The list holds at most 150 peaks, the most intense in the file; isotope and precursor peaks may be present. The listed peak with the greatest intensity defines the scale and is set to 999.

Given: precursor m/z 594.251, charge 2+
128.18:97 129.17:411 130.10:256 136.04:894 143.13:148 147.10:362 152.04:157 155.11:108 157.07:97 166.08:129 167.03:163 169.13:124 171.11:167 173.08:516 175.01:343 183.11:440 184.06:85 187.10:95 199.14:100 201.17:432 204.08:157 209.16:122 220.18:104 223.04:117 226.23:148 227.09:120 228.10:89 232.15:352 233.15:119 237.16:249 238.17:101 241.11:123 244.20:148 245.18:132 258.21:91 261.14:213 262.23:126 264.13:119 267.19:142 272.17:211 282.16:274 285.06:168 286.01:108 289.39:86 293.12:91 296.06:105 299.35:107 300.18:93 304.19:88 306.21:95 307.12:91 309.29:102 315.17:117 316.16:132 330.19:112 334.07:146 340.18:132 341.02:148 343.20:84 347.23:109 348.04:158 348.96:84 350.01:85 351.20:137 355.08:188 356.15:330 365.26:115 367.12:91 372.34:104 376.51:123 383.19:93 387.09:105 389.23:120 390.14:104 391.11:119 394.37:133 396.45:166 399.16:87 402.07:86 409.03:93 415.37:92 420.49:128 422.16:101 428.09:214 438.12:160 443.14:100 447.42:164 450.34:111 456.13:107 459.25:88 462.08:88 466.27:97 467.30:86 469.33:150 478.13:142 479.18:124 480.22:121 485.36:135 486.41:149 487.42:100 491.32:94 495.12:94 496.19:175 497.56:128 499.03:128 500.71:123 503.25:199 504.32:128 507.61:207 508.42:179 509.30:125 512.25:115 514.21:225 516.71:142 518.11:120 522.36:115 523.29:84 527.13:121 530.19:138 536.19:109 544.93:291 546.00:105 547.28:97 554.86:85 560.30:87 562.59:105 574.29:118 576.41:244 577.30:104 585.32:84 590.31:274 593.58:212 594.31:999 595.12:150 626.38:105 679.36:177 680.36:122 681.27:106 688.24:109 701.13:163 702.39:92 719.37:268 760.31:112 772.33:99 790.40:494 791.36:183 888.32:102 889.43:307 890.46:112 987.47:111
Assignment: VTVAESSS[Phospho]DGR
Certainty: 0.65
Other possibilities: VTVAESS[Phospho]SDGR (0.20); VTVAES[Phospho]SSDGR (0.15)
Localization is not certain.
Protein match: Synaptotagmin-12 (Syt12, Q920N7); Position in protein: 370-380; Observed mass: 1186.487 Da
What each peak is (best match):
173.08	a2
175.01	y1
183.11	b2-H2O
201.17	b2
232.15	y2
272.17	a3
282.16	b3-H2O
347.23	y3
503.25	y5-H3PO4
514.21	y4
585.32	prec-H2O²⁺
590.31	y6-H3PO4
688.24	y6
719.37	y7-H3PO4
790.40	y8-H3PO4
791.36	y8-H3PO4 M+1
888.32	y8
889.43	y9-H3PO4
890.46	y9-H3PO4 M+1
987.47	y9

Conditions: The sample material stems from Mus musculus. Measured on Orbitrap Fusion Lumos. MS2 resolution: low (0.5 m/z tolerance).